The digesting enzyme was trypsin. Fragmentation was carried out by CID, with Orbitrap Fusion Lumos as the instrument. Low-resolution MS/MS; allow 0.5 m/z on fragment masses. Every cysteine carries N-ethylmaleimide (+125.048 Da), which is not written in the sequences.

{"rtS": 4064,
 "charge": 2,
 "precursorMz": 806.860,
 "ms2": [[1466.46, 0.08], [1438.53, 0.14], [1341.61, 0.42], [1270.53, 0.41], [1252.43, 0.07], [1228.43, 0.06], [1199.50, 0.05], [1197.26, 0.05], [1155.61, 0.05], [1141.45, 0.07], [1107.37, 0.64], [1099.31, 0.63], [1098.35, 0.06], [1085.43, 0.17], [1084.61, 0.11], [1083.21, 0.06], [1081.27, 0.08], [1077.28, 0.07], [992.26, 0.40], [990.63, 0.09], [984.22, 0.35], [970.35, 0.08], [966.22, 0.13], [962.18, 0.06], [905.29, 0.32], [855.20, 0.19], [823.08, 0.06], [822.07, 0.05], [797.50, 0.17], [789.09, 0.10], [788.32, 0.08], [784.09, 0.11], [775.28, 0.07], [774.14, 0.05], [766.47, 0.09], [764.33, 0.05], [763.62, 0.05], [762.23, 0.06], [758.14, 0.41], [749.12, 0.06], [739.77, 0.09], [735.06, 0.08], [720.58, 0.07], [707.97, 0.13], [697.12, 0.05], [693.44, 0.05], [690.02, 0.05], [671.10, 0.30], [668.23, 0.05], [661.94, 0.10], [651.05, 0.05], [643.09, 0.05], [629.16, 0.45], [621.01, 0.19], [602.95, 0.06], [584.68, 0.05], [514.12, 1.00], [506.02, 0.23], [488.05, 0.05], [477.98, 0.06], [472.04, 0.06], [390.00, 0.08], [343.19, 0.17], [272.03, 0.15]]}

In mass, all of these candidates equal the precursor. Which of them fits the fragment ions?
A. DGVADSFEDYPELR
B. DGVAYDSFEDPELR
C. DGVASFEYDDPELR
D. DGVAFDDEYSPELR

B
b and y ions matched in the spectrum: 11 for A, 20 for B, 12 for C and 11 for D.

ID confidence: 0.99
Ions assigned:
| m/z | ion |
|---|---|
| 272.03 | b3 |
| 343.19 | b4 |
| 477.98 | a5 |
| 488.05 | b5-18 |
| 506.02 | b5 |
| 514.12 | y4 |
| 602.95 | b6-18 |
| 621.01 | b6 |
| 629.16 | y5 |
| 671.10 | y11^2 |
| 690.02 | b7-18 |
| 707.97 | b7 |
| 749.12 | y13^2 |
| 758.14 | y6 |
| 797.50 | prec-18^2 |
| 855.20 | b8 |
| 905.29 | y7 |
| 966.22 | b9-18 |
| 984.22 | b9 |
| 992.26 | y8 |
| 1081.27 | b10-18 |
| 1099.31 | b10 |
| 1107.37 | y9 |
| 1252.43 | y10-18 |
| 1270.53 | y10 |
| 1341.61 | y11 |
| 1438.53 | b13 |